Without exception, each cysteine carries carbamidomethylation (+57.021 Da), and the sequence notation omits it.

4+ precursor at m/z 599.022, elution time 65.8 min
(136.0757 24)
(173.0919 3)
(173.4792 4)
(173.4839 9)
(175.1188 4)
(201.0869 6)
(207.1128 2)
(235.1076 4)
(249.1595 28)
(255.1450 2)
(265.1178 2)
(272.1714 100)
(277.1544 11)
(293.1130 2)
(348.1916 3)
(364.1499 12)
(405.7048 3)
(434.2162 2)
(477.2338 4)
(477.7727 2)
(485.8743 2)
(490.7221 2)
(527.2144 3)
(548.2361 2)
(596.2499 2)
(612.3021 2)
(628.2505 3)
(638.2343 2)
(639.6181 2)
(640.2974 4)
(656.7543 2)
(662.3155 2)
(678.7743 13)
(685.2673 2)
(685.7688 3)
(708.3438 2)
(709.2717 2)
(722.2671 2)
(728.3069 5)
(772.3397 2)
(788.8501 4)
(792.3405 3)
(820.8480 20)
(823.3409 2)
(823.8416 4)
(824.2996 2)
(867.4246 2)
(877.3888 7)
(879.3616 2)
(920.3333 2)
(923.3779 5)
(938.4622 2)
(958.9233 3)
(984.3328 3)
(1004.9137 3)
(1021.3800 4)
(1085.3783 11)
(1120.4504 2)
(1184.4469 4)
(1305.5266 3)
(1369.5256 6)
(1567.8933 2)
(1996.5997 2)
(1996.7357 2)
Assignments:
y1 175.12
y2 272.17
y6 772.34
y8²⁺ 490.72
y9²⁺ 548.24
y10²⁺ 628.25
y11²⁺ 678.77
y12²⁺ 728.31
y12³⁺ 485.87
y14²⁺ 792.34
y15²⁺ 820.85
y16²⁺ 877.39
y17²⁺ 958.92
y17³⁺ 639.62
b2 277.15
b3 348.19
b4 477.23
b5 640.30
b8 867.42
b9 938.46
y2-NH3 255.15
y6-CH4SO 708.34
y10-CH4SO²⁺ 596.25
y15-CH4SO²⁺ 788.85
a2 249.16
a5 612.30
AE-CO internal 173.09
AE internal 201.09
YA-CO internal 207.11
YA internal 235.11
EY-CO internal 265.12
EY internal 293.11
YAE internal 364.15
YAEY internal 527.21
imm Y 136.08
Assignment: IYAEYLGGAVTCDAHHM[Oxidation]TDPR
Probability: 99%
Intensity explained: 76%
Backbone bonds with an ion: 15 of 20
Measured neutral mass: 2392.059 Da

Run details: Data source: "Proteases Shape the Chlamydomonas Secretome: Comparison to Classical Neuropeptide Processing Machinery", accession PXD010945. Source organism: Chlamydomonas reinhardtii. Sample conditions: material: soluble secretome of mating gametes; extract: SDS-PAGE gel slice, tryptic digest. The digestion used trypsin. For these measurements the instrument was Orbitrap Fusion and fragmentation was done by HCD.